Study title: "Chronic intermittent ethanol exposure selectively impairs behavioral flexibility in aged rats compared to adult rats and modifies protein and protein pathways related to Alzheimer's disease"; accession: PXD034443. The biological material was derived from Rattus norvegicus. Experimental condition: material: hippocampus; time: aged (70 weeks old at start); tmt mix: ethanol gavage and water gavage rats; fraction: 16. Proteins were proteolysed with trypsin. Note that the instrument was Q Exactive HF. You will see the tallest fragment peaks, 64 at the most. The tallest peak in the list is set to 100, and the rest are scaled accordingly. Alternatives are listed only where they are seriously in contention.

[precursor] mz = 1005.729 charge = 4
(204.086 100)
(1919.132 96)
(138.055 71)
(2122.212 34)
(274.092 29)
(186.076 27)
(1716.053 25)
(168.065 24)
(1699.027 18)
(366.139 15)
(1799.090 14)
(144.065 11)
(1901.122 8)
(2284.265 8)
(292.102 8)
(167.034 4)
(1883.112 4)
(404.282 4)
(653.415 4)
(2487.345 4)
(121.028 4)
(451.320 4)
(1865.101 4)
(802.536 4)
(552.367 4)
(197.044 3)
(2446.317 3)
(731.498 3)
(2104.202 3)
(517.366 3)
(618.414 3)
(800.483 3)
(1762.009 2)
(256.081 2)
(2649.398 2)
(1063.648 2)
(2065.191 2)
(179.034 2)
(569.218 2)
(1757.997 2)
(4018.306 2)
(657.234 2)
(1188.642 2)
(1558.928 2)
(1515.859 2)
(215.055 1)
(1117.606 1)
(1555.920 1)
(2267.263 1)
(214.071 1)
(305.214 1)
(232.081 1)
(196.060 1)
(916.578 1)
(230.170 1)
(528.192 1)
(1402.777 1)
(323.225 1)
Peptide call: [TMTpro]-VLTLAN[Glycan:HexNAc6Hex4Fuc1NeuAc1]FTTK[TMTpro]
Assignment confidence: highly likely, 90%
PTMs: a TMTpro tag on the N-terminus, an N-glycan of composition HexNAc6Hex4Fuc1NeuAc1 on N6 and a TMTpro tag on K10; Intensity explained: 83%; From protein: Thy-1 membrane glycoprotein (Thy1, P01830); Organism: Rattus norvegicus; Observed mass: 4018.887 Da; Stretches of unproven order: none
Marked peaks:
451.32: y1
552.37: y2
653.42: y3
800.48: y4
404.28: b1
517.37: b2
618.41: b3
731.50: b4
802.54: b5
916.58: b6
1063.65: b7
138.06: HexNAc fragment oxonium
144.07: HexNAc fragment oxonium
168.07: HexNAc-2H2O oxonium
186.08: HexNAc-H2O oxonium
204.09: HexNAc oxonium
274.09: NeuAc-H2O oxonium
292.10: NeuAc oxonium
366.14: HexHexNAc oxonium
528.19: Hex2HexNAc oxonium
657.23: HexHexNAcNeuAc oxonium
1716.05: Y0
1919.13: Y1
2065.19: Y1+Fuc
2122.21: Y2
2284.27: Y3
2446.32: Y4
305.21: whole tag